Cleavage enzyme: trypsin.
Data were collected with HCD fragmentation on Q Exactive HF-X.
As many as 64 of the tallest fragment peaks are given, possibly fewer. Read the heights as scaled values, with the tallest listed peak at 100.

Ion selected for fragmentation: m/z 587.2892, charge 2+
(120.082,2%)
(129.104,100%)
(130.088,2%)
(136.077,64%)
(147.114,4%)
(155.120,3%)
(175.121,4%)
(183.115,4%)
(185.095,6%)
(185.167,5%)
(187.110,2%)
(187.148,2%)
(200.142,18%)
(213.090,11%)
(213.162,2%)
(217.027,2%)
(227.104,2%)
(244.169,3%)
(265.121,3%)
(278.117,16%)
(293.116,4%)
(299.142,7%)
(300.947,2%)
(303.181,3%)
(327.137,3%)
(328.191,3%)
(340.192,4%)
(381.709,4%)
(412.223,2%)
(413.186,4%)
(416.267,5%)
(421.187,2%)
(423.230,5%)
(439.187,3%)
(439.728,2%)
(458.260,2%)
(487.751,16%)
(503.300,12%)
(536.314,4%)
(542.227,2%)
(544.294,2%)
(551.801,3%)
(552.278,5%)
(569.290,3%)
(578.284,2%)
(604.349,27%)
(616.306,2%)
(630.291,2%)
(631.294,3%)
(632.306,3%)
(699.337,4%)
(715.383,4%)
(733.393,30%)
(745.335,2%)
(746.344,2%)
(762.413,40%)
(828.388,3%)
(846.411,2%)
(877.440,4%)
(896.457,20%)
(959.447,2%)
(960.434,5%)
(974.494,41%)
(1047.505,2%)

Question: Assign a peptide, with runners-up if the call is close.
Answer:
1. GGYYETSGALR (0.99)

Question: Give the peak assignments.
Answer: 136.077 is imm. Y, 175.121 is y1, 278.117 is b3, 416.267 is y4, 439.728 is y8-H2O^2, 503.300 is y5, 578.284 is p-H2O^2, 604.349 is y6, 715.383 is y7-H2O, 733.393 is y7, 896.457 is y8

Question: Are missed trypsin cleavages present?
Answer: No.